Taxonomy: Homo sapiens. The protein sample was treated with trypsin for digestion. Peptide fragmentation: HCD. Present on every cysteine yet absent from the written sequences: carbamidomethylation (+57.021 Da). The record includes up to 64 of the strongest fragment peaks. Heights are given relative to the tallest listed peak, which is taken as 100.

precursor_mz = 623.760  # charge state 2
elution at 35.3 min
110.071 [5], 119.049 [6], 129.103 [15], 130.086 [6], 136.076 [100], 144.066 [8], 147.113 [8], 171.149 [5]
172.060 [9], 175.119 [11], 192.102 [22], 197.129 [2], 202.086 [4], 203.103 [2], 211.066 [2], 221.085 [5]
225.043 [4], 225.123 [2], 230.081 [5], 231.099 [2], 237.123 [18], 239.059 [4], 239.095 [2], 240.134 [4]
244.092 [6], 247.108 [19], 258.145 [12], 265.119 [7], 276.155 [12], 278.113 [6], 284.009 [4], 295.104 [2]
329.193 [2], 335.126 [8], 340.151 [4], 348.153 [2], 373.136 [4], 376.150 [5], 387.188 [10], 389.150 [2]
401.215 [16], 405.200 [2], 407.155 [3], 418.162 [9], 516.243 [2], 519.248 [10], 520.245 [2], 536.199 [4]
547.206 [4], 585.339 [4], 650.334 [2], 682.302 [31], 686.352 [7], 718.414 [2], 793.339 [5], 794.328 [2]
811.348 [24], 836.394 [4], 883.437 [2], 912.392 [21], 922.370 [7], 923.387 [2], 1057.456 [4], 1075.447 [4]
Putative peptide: (ac)-EYTEYNEEK
Match probability: 0.99
Mods: acetylation on the N-terminus | Monoisotopic mass: 1245.5037 Da | From protein: STAM-binding protein (STAMBP, O95630) | Residues whose order the peaks leave open: none
Assignments:
mz,ion
129.103,y1-H2O+
130.086,y1-NH3+
136.076,imm(Y)
144.066,a1+
147.113,y1+
172.060,b1+
203.103,internal-TE-CO
231.099,internal-TE
237.123,internal-YT-CO
244.092,internal-NE
247.108,internal-YT-H2O
258.145,y2-H2O+
265.119,internal-YT
276.155,y2+
278.113,internal-YN
335.126,b2+
373.136,internal-NEE
387.188,y3-H2O+
405.200,y3+
407.155,internal-EYN
418.162,b3-H2O+
519.248,y4+
536.199,internal-EYNE
547.206,b4-H2O+
682.302,y5+
793.339,y6-H2O+
794.328,y6-NH3+
811.348,y6+
912.392,y7+
1057.456,y8-H2O+
1075.447,y8+